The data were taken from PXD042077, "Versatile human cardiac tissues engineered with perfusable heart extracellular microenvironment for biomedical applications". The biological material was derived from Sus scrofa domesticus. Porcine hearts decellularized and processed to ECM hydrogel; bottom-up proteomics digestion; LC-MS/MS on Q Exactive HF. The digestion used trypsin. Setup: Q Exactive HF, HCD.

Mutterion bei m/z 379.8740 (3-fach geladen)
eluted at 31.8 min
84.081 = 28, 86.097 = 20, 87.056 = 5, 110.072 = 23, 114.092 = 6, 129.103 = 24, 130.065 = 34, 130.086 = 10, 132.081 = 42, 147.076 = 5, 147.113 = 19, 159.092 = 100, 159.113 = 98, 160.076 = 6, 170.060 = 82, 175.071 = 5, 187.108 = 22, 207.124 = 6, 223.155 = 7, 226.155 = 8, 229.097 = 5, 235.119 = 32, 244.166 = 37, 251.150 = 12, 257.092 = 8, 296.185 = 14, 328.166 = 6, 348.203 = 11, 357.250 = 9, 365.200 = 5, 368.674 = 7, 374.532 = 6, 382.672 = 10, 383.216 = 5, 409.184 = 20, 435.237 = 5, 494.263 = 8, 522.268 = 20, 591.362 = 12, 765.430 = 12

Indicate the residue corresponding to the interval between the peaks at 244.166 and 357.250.
The step is 113.084; leucine or isoleucine (L/I) has residue mass 113.084 and matches it.

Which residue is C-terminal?
Lysine (K)

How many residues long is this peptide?
Residues: 10.

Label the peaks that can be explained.
immonium W	159.092
y(2)	244.166
immonium K-NH3	84.081
y(1)-H2O	129.103
immonium H	110.072
immonium L/I	86.097
internal SSPH	409.184
y(1)	147.113
y(5) 2+	296.185
y(7)	765.430
y(5)	591.362
internal PHI	348.203
y(1)-NH3	130.086
y(3)	357.250
y(2)-H2O	226.155
internal SPHI	435.237
y(7) 2+	383.216

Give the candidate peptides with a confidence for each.
1. WSVSSPHIPK, 99%

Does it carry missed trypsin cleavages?
There are none.

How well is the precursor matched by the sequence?
The error is +2.0 ppm relative to the theoretical m/z of 379.8732.

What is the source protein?
Plasminogen (PLG, P06867), residues 127 to 136; it is shared, with other genes numbering 25.

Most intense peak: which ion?
Peak m/z 159.092 -> immonium W: the immonium ion of tryptophan.